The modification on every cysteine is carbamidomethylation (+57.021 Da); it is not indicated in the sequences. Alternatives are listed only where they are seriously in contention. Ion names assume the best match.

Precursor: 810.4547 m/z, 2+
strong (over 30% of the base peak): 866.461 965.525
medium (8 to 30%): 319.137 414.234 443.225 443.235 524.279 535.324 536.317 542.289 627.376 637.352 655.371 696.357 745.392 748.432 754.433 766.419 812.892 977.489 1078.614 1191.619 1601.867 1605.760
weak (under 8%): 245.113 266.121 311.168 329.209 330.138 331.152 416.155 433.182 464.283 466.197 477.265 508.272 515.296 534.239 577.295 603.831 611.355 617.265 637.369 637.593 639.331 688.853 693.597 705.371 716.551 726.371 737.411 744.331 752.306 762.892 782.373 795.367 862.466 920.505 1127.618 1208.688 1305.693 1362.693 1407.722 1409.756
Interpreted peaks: int(NSQ) 330.138; b4 414.234; int(NSQL) 443.225; y4 464.283; b5-H2O 524.279; y5 535.324; b5 542.289; y11++ 603.831; a6 627.376; b6-H2O 637.369; b6 655.371; b7-NH3 737.411; y14-NH3++ 745.392; b7 754.433; y8 866.461; y9 965.525; y10 1078.614; y13 1407.722
Match: LVNSQLVTTEAGFLK
Confidence: confident
Theoretical neutral mass: 1618.8930 Da; Precursor mass error: +1.1 ppm; Explained intensity: 48%; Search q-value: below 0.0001; Precursor neutral mass: 1618.895 Da

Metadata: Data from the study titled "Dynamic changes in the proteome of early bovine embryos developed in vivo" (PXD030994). Biological source: Bos taurus. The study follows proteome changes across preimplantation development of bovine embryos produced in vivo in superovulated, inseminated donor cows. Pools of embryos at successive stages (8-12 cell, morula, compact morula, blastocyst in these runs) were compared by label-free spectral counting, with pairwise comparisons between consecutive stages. Protease: trypsin. The instrument in this experiment was timsTOF Pro.